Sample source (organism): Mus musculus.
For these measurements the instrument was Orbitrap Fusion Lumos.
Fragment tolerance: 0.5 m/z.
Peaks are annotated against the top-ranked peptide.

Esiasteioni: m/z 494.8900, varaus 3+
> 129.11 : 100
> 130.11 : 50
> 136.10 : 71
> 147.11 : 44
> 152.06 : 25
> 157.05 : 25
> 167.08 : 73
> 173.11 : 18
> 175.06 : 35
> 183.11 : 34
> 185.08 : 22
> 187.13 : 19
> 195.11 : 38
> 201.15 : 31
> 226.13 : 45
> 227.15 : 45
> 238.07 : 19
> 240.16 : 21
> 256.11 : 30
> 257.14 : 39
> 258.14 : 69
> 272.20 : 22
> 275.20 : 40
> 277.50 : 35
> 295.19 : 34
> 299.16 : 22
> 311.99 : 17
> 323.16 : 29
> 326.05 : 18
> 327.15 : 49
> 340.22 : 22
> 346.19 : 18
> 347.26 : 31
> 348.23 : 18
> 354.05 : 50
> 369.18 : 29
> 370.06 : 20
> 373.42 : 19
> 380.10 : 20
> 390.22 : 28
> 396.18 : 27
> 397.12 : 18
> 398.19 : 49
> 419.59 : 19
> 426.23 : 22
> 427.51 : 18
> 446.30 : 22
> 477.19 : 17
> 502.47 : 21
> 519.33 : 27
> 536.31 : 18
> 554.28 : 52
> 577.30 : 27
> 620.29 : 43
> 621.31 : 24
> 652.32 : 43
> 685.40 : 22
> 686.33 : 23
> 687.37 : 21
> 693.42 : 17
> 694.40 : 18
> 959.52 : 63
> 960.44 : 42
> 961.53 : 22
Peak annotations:
129.11 → y1-18
147.11 → y1
201.15 → b2-98
257.14 → y2-18
275.20 → y2
299.16 → b2
390.22 → y3
396.18 → b3
426.23 → b4-98
519.33 → y4
620.29 → y5
959.52 → y8
960.44 → y8 isotope
Assignment: MS(+79.97)PKPELTEDQK (prob. 99%)
Modifications: phosphorylation on S2
Formula: C59H100N15O25PS
Monoisotopic mass: 1481.6473 Da
Share of listed intensity explained: 26%
Bonds covered: 8 of 11
Protein match: Centrin-2 (Cetn2, Q9R1K9)
Location: 19-30
Order not shown by the fragments: M1-S2, P5-L7